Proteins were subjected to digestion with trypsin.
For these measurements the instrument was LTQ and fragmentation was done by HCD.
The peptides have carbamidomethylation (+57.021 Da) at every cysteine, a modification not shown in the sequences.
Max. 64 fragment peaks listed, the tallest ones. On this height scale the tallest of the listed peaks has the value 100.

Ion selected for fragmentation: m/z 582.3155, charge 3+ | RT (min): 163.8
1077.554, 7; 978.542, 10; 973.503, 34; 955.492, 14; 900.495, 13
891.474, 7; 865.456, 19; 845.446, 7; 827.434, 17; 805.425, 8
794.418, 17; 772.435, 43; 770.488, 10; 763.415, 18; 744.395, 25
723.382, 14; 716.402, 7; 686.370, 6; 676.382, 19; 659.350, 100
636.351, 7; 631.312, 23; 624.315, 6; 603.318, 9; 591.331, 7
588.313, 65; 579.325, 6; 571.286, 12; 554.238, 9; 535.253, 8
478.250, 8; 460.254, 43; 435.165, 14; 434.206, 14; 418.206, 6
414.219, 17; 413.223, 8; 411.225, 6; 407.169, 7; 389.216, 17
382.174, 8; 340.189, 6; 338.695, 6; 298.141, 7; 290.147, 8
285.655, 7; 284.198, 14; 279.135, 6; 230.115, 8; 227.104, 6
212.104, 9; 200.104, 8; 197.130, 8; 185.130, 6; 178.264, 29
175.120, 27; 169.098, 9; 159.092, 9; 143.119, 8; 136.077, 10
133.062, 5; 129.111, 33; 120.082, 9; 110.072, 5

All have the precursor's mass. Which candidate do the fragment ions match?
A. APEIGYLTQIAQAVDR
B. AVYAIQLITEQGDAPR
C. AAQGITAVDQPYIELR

APEIGYLTQIAQAVDR (A). Matched b and y ions by option: 15 for A, 1 for B and 3 for C.

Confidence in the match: firm
Identified fragments:
y6	659.350
y5	588.313
y4	460.254
y7	772.435
b9	973.503
y1	175.120
b7	744.395
b6	631.312
y3	389.216
b8-H2O	827.434
b9-H2O	955.492
y8	900.495
y5-NH3	571.286
Y immonium	136.077
b2	169.098
TQ-H2O internal	212.104
a6	603.318
TQ internal	230.115
AQ internal	200.104
y2	290.147
b3	298.141
y5-H2O++	285.655
a7	716.402
b8	845.446
PEI internal	340.189
PE internal	227.104
b4	411.225
IA internal	185.130